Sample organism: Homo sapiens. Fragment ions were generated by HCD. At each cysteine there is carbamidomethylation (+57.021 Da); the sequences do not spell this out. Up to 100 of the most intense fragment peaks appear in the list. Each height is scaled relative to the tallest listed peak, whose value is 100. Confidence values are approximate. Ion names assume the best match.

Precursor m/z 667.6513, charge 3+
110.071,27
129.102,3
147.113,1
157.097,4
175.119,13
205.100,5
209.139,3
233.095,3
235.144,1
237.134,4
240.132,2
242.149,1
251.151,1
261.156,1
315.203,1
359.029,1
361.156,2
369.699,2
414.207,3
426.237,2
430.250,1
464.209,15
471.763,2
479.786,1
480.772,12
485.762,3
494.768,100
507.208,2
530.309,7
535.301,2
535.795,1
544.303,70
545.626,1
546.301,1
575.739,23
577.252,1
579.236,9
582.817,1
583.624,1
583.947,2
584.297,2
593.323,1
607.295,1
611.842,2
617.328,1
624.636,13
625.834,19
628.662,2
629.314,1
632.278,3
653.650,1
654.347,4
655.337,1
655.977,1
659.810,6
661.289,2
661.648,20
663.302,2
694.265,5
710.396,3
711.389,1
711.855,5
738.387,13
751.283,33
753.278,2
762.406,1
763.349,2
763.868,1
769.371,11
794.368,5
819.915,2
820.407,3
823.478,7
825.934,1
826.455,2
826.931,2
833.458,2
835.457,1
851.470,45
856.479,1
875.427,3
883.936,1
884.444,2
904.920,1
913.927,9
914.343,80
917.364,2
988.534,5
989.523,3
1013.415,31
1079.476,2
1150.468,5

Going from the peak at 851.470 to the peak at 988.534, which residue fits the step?
The gap comes to 137.064. The residue that fits is histidine (H), residue mass 137.059.

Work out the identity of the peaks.
175.119: y(1) +R
464.209: y(4) +SSD
579.236: y(5) +D
694.265: y(6) +D
751.283: y(7) +G
914.343: y(8) +Y
1013.415: y(9) +V
507.208: y(9)^2
1150.468: y(10) +H
575.739: y(10)^2
632.278: y(11)^2 +I
794.368: y(15)^2
624.636: y(18)^3 +GAR
414.207: b(4)
738.387: b(8)
369.699: b(8)^2
851.470: b(9) +I
426.237: b(9)^2
988.534: b(10) +H
494.768: b(10)^2
544.303: b(11)^2 +V
625.834: b(12)^2 +Y
654.347: b(13)^2 +G
711.855: b(14)^2 +D
769.371: b(15)^2 +D
913.927: b(18)^2 +SSD
607.295: b(7)-18
833.458: b(9)-18
485.762: b(10)-18^2
535.301: b(11)-18^2
535.795: b(11)-17^2
617.328: b(12)-17^2
904.920: b(18)-18^2
710.396: a(8)
823.478: a(9)
661.648: parent-18^3
209.139: internal HV-28
237.134: internal HV
251.151: internal IH
110.071: imm. H

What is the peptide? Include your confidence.
1. EGARPGGIIHVYGDDSSDR | confident, 99%